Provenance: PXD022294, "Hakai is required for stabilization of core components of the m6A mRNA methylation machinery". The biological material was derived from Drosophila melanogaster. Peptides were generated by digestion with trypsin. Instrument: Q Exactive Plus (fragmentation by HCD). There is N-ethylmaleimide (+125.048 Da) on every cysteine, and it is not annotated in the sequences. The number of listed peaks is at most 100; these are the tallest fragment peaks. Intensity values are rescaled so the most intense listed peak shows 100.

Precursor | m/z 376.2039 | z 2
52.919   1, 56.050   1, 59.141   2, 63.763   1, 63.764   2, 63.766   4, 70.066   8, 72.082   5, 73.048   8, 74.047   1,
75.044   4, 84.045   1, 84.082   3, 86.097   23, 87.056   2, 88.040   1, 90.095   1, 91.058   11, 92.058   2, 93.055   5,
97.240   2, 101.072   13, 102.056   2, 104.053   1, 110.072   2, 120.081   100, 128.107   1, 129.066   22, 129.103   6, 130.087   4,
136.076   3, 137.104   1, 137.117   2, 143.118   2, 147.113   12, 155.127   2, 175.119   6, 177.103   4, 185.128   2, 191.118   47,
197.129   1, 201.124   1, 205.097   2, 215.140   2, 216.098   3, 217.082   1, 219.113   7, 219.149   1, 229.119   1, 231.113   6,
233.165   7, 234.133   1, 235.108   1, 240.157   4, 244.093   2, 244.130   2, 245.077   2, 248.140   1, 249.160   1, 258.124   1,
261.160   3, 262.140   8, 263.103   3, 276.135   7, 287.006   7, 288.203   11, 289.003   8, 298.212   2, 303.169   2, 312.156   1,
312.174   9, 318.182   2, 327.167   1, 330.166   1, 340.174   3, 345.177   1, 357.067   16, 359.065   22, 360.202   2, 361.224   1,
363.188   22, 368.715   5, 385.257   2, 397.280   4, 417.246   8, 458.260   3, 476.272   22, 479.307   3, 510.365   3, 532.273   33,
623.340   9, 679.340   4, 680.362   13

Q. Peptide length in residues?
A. It has 7 residues.

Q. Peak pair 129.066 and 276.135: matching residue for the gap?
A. The gap is 147.069, which matches phenylalanine (F), residue mass 147.068.

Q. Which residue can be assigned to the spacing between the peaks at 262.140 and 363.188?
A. The difference is 101.048, which corresponds to threonine (T), residue mass 101.048.

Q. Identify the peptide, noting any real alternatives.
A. {"AGFLTDK": 0.99}

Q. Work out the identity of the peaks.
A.
mz,ion
147.11,y_1
262.14,y_2
363.19,y_3
476.27,y_4
623.34,y_5
312.17,y_5(2+)
680.36,y_6
129.07,b_2
276.14,b_3
129.10,y_1-18
130.09,y_1-17
244.13,y_2-18
345.18,y_3-18
458.26,y_4-18
303.17,y_5-18(2+)
258.12,b_3-18
101.07,a_2
248.14,a_3
177.10,int GF-28
197.13,int LT-18
205.10,int GF
215.14,int LT
217.08,int TD
233.17,int FL-28
261.16,int FL
312.16,int LTD-18
318.18,int GFL
330.17,int LTD
84.08,Imm-K-17
86.10,Imm-L/I
88.04,Imm-D
120.08,Imm-F

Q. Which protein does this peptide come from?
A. Programmed cell death protein 4 (Pdcd4, Q9VY91), residues 472 to 478.